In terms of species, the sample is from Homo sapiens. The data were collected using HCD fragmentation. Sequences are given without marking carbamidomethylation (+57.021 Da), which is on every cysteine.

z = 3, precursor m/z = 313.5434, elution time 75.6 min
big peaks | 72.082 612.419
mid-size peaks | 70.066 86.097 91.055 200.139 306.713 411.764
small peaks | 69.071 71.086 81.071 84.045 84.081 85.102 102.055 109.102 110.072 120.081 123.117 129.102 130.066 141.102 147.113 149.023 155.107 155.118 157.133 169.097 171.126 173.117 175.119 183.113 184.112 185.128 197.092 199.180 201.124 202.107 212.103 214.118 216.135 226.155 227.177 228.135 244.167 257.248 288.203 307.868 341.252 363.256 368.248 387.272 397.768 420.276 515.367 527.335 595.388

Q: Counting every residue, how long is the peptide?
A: Residue count: 8.

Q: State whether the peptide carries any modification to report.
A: No, none to report.

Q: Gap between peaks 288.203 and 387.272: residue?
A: The two peaks differ by 99.069; this matches valine (V), residue mass 99.068.

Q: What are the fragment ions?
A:
imm P	70.066
imm V	72.082
imm K-NH3	84.081
imm L/I	86.097
y1	175.119
b2-NH3	197.092
internal NI-CO	200.139
b2	214.118
internal PK	226.155
internal NI	228.135
y2	288.203
y5²⁺	306.713
prec-NH3³⁺	307.868
internal KVL	341.252
y6²⁺	363.256
y3	387.272
y7-NH3²⁺	411.764
y7²⁺	420.276
y4	515.367
y5-NH3	595.388
y5	612.419

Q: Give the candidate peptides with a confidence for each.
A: VNIPKVLR, probability 0.99

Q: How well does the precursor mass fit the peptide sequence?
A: Since the calculated m/z is 313.5430, the error works out to +1.2 ppm.